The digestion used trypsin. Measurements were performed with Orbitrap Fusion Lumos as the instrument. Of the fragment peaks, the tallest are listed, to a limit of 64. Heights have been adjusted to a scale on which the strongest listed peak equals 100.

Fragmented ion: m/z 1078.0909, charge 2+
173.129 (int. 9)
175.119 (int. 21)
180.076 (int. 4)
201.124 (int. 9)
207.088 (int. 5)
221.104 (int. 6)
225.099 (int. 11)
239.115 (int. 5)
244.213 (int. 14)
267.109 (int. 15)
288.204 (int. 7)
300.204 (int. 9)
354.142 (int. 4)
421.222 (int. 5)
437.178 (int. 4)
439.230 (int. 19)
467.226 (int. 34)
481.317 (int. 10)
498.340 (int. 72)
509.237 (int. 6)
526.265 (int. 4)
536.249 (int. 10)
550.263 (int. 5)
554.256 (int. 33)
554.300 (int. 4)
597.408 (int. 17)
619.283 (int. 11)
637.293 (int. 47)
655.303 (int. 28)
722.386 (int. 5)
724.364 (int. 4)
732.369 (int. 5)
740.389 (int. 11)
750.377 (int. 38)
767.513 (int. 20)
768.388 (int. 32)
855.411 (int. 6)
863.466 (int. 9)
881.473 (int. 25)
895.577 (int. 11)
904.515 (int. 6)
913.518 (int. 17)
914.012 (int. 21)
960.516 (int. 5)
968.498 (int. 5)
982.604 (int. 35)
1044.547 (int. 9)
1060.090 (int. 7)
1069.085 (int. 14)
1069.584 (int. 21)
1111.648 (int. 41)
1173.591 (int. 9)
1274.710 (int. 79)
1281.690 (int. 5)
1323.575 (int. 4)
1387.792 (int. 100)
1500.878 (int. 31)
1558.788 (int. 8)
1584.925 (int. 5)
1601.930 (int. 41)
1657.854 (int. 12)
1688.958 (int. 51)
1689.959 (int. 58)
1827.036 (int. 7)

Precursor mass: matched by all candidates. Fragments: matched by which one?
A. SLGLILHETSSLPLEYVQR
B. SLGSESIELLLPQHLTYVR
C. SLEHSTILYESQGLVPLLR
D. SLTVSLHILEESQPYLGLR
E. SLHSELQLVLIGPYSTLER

Choice C, SLEHSTILYESQGLVPLLR.

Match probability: 0.99
Interpreted peaks: 173.129 a2 | 175.119 y1 | 201.124 b2 | 207.088 internal-HS-H2O | 225.099 internal-HS | 239.115 internal-EH-CO | 267.109 internal-EH | 288.204 y2 | 354.142 internal-EHS | 439.230 a4 | 467.226 b4 | 481.317 y4-NH3 | 498.340 y4 | 526.265 a5 | 536.249 b5-H2O | 554.256 b5 | 597.408 y5 | 637.293 b6-H2O | 655.303 b6 | 740.389 a7 | 750.377 b7-H2O | 767.513 y7 | 768.388 b7 | 863.466 b8-H2O | 881.473 b8 | 895.577 y8 | 904.515 y16-H2O^2+ | 913.518 y16^2+ | 914.012 y16^2+ isotope | 982.604 y9 | 1069.085 parent-H2O^2+ | 1069.584 parent-NH3^2+ | 1111.648 y10 | 1274.710 y11 | 1387.792 y12 | 1500.878 y13 | 1558.788 b14 | 1601.930 y14 | 1657.854 b15 | 1688.958 y15 | 1689.959 y15 isotope